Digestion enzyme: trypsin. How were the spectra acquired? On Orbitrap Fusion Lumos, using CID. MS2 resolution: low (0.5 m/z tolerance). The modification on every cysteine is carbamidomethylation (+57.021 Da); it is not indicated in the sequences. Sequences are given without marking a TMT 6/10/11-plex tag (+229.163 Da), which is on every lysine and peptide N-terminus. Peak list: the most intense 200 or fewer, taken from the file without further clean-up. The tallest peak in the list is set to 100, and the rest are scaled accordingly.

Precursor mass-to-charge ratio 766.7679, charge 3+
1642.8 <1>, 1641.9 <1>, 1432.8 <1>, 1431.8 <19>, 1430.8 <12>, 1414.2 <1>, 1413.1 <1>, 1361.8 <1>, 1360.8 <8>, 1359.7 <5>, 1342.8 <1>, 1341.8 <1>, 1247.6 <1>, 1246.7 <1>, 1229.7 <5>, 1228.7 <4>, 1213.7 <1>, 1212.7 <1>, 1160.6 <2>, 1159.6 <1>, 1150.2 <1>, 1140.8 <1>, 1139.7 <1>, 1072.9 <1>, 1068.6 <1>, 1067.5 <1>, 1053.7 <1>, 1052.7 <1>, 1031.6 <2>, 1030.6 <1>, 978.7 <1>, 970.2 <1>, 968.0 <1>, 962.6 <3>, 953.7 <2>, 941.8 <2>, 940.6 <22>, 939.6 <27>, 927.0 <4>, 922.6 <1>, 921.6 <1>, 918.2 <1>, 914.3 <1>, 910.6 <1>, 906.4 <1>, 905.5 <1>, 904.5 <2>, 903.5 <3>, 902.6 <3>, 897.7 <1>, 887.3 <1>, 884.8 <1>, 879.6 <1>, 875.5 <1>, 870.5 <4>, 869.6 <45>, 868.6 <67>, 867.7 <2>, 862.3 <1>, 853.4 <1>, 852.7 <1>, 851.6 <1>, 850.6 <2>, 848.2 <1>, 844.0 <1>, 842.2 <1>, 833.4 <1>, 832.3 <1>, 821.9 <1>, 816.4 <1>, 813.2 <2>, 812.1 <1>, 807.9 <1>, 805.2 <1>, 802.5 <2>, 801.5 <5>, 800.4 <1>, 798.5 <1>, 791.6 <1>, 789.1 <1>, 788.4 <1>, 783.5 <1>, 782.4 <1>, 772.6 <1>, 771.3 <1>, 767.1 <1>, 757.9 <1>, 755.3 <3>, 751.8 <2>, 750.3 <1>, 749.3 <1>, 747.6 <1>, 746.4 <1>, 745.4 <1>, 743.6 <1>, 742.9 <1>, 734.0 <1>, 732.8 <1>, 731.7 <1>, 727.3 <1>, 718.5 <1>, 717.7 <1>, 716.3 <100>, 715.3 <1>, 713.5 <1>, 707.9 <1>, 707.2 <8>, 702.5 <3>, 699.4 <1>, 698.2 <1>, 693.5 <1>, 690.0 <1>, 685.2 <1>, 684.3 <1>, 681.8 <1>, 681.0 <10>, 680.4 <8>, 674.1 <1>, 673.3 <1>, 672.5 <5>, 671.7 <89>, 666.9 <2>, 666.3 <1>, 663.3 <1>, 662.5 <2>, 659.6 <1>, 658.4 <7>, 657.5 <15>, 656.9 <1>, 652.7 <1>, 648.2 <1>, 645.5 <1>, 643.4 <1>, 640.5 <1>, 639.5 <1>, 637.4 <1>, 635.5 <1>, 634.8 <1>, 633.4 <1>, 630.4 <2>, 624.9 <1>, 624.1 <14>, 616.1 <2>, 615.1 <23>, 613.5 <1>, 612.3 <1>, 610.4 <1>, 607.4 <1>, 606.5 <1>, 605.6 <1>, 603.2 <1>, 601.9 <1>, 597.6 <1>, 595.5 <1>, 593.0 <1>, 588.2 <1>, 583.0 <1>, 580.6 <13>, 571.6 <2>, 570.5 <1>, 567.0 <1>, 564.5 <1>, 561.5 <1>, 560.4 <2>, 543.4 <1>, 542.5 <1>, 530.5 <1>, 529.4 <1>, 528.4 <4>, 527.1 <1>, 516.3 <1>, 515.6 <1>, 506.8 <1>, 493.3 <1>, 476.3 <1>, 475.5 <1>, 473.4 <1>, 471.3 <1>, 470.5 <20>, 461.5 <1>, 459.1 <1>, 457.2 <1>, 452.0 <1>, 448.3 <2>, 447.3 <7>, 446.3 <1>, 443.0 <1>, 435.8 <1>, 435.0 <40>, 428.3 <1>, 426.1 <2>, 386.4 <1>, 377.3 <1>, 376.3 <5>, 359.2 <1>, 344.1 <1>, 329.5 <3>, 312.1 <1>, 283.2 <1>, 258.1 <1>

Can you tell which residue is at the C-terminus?
Lysine (K).

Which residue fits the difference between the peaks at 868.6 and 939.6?
Subtraction gives 71.0, which matches the residue mass of alanine (A) (71.0).

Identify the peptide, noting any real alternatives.
1) NLASWTQESIAPNPLAK 0.99

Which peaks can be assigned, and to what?
y4++ (329.5); y1 (376.3); y1 13C (377.3); y6++ (435.0); y2 (447.3); y2 13C (448.3); y7++ (470.5); b3 (528.4); b3 13C (529.4); b8++ (580.6); b9-H2O++ (615.1); b9++ (624.1); y4 (657.5); y4 13C (658.4); b10-H2O++ (671.7); b10++ (680.4); b11-H2O++ (707.2); b11++ (716.3); b5 (801.5); b5 13C (802.5); y6 (868.6); y6 13C (869.6); b6 (902.6); y7 (939.6); b9-H2O (1228.7); b9-NH3 (1229.7); b10 (1359.7); b11 (1430.8)

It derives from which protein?
Protein OSCP1 (OSCP1, Q8WVF1), residues 277 to 293.

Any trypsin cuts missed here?
Missed sites: 0.

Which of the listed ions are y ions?
y1, y2, y4, y6 and y7.

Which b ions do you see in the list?
b3, b5, b6, b8, b9, b10 and b11.